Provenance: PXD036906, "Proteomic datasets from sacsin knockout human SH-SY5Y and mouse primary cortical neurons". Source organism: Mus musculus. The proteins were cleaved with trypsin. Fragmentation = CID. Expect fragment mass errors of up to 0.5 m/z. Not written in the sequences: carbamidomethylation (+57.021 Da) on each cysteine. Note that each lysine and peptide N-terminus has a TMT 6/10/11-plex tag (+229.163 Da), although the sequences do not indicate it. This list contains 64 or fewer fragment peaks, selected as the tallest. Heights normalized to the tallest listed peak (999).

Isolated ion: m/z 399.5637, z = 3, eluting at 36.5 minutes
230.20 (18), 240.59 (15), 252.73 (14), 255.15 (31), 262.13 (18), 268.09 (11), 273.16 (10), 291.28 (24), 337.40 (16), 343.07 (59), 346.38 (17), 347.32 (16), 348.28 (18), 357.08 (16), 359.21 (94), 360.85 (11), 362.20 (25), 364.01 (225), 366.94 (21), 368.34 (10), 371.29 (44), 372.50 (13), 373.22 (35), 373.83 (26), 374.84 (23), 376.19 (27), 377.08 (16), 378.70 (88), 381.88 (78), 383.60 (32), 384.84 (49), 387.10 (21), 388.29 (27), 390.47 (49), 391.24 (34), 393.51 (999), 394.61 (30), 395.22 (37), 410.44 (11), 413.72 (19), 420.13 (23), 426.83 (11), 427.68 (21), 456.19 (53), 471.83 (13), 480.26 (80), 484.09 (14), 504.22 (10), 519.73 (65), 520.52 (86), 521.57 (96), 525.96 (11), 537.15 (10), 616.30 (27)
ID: LHTCLPAR (0.98)
Molecular formula: C49[13C]4H90N15[15N]O13S
Theoretical neutral mass: 1195.6699 Da
Precursor mass error: -0.5 ppm
Intensity explained: 46%
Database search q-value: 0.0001
Neutral mass: 1195.669 Da
Order not fixed by the main ion series: L1-H2, L5-R8
Assignments: 456.19 y4 | 616.30 y5 | 359.21 y6++ | 480.26 b2 | 371.29 b4++ | 393.51 precursor-H2O+++